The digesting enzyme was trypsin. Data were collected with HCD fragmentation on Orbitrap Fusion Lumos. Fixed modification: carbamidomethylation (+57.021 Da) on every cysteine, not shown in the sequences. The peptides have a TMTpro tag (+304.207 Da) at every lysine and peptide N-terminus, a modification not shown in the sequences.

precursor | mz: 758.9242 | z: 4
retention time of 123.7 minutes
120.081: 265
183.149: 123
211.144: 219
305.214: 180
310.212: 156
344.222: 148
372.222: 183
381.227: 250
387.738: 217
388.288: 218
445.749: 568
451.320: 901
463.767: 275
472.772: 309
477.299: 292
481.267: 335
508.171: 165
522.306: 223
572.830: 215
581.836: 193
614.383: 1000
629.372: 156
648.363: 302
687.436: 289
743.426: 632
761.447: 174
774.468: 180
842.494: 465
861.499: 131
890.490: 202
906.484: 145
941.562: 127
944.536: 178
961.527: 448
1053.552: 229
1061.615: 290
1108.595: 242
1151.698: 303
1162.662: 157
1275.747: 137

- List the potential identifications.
  1. ATPLSSTVTLSM(ox)SADVPLVVEYK [very strong, 99%]

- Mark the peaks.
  [(183.15, "int. PL-CO"), (211.14, "int. PL"), (305.21, "tag ion"), (310.21, "int. VPL"), (451.32, "y_1"), (477.30, "b_2"), (614.38, "y_2"), (687.44, "b_4"), (743.43, "y_3"), (774.47, "b_5"), (842.49, "y_4"), (861.50, "b_6"), (941.56, "y_5"), (944.54, "b_7-H2O"), (1061.62, "b_8"), (1151.70, "y_7"), (1162.66, "b_9"), (1275.75, "b_10")]

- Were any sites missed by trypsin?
  Zero.

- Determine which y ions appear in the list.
  y1, y2, y3, y4, y5 and y7.

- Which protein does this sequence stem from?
  Proliferating cell nuclear antigen (PCNA, P12004), residues 218 to 240.